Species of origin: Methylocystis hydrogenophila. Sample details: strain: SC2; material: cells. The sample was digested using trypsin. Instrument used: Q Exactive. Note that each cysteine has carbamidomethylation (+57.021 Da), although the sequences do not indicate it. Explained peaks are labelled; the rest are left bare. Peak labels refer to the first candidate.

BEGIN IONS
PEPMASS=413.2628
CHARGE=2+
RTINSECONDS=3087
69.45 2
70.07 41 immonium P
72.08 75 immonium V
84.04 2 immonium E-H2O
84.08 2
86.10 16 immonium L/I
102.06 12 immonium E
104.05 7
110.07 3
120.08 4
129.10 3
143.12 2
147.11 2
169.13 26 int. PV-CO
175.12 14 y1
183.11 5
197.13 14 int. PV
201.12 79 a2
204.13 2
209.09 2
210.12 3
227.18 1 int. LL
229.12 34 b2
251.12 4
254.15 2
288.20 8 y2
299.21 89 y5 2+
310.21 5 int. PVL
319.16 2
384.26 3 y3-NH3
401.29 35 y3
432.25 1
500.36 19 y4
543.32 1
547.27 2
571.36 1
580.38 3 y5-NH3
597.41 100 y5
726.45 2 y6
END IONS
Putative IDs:
- VEPVLLR [0.99]
Backbone bonds with an ion: 6 of 6